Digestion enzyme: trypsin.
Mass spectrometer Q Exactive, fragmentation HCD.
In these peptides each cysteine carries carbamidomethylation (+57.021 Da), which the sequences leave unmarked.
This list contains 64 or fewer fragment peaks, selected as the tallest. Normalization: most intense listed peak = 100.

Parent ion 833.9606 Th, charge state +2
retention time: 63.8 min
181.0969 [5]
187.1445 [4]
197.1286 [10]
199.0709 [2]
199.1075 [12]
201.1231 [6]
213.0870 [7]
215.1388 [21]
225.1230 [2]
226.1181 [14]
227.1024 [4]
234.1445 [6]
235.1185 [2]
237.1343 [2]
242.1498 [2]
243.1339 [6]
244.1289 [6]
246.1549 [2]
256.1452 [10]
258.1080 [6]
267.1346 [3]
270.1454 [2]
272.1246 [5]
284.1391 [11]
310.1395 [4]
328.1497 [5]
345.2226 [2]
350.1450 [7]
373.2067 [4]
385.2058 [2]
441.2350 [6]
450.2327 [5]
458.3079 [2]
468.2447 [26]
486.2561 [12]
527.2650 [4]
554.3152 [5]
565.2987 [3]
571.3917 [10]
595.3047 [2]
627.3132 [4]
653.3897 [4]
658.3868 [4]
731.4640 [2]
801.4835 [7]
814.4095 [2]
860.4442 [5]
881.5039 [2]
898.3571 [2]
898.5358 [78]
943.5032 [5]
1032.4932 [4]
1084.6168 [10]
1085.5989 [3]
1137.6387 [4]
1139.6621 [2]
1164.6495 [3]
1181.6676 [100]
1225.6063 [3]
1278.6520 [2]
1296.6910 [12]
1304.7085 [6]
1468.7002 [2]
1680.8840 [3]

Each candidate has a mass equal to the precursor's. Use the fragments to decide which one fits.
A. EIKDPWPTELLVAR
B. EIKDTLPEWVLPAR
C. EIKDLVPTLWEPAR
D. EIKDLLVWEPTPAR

The answer is EIKDPWPTELLVAR, option A.

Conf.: high, 99%
Labelled peaks: 1181.67 -> y10, 898.54 -> y8, 468.24 -> b4-H2O, 215.14 -> a2, 486.26 -> b4, 1296.69 -> y11, 199.11 -> int PT, 284.14 -> int PW, 256.15 -> int PW-CO, 1084.62 -> y9, 571.39 -> y5, 213.09 -> int DP, 801.48 -> y7, 244.13 -> int KD, 243.13 -> b2, 441.24 -> int PTEL, 328.15 -> int PTE, 554.32 -> int PTELL, 181.10 -> int PT-H2O, 527.27 -> int KDPW, 310.14 -> int PTE-H2O, 653.39 -> int PTELLV, 565.30 -> b5-H2O, 1164.65 -> y10-NH3, 246.15 -> y2, 225.12 -> b2-H2O, 458.31 -> y4, 345.22 -> y3, 881.50 -> y8-NH3